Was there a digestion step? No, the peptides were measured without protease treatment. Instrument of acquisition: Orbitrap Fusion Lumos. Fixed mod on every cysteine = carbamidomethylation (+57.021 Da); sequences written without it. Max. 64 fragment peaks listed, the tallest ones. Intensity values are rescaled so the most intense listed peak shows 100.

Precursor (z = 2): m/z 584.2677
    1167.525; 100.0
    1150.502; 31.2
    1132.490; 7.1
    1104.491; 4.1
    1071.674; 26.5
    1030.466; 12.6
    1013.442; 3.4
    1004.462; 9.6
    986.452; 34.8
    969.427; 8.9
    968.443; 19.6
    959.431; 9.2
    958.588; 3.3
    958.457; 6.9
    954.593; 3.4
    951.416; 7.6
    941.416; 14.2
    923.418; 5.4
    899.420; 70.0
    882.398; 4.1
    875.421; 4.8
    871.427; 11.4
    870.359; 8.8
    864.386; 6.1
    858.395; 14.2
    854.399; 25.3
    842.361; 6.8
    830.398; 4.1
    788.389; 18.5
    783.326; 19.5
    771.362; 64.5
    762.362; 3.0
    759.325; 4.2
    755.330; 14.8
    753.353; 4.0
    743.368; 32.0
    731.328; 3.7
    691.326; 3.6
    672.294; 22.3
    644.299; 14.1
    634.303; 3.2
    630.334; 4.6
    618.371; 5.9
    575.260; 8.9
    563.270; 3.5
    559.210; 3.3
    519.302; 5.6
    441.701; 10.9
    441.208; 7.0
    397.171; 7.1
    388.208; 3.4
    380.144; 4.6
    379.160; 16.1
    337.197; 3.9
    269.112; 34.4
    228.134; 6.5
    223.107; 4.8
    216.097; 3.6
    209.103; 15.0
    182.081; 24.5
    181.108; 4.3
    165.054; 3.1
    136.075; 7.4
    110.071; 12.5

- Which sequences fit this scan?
    PTDLSRGGDSY (confidence 85%)
  HMQLFQNSY (confidence 10%)
The evidence is split between these peptides.

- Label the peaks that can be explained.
  - imm. Y, 136.075
- y1, 182.081
- y2, 269.112
- b9-H2O(2+), 441.208
- b9-NH3(2+), 441.701
- prec-H2O(2+), 575.260
- y8, 854.399
- a9, 871.427
- b9-NH3, 882.398
- b9, 899.420
- y9-H2O, 951.416
- a10, 958.457
- b10-H2O, 968.443
- y9, 969.427
- b10, 986.452
- prec, 1167.525

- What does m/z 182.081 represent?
  The ion y1 gives the peak at m/z 182.081; it corresponds to the last residue (Y), charge 1+.

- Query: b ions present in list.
  b9 and b10.

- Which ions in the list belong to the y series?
  y1, y2, y8 and y9.

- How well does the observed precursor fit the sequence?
  The theoretical value, m/z 584.2675, yields a relative error of +0.4 ppm.